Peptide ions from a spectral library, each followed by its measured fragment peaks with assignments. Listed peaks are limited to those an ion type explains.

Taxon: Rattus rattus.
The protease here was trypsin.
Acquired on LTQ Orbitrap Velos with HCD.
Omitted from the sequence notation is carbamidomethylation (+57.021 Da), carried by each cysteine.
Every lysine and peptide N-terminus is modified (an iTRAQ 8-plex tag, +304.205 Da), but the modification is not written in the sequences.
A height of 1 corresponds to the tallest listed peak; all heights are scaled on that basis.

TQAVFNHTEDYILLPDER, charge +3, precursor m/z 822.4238
• (110.072 0.671) "immonium H"
• (136.076 0.043) "immonium Y"
• (158.093 0.041) "y1-NH3"
• (175.119 0.349) "y1"
• (213.087 0.076) "PD internal"
• (224.115 0.037) "NH-CO internal"
• (239.115 0.050) "HT internal"
• (245.077 0.041) "ED internal"
• (249.161 0.032) "YI-CO internal"
• (252.112 0.060) "NH internal"
• (277.155 0.043) "YI internal"
• (279.098 0.036) "DY internal"
• (286.151 0.052) "y2-H2O"
• (287.135 0.094) "y2-NH3"
• (304.162 1.000) "y2"
• (342.130 0.062) "PDE internal"
• (346.125 0.077) "TED internal"
• (392.182 0.041) "DYI internal"
• (402.166 0.032) "y3-NH3"
• (406.258 0.095) "b1"
• (408.141 0.043) "EDY internal"
• (483.185 0.048) "HTED internal"
• (499.215 0.164) "y4-NH3"
• (506.322 0.032) "a2"
• (516.246 0.174) "y4"
• (534.317 0.253) "b2"
• (551.800 0.034) "b7++"
• (577.359 0.080) "a3"
• (587.344 0.053) "b3-H2O"
• (602.324 0.033) "b8++"
• (605.354 0.497) "b3"
• (629.327 0.084) "y5"
• (676.428 0.066) "a4"
• (704.422 0.291) "b4"
• (715.357 0.046) "b10-H2O++"
• (715.853 0.082) "b10-NH3++"
• (724.359 0.097) "b10++"
• (742.412 0.118) "y6"
• (851.490 0.110) "b5"
• (855.495 0.060) "y7"
• (965.536 0.197) "b6"
• (1018.558 0.111) "y8"
• (1133.587 0.033) "y9"
• (1262.629 0.033) "y10"
Confidence: 99%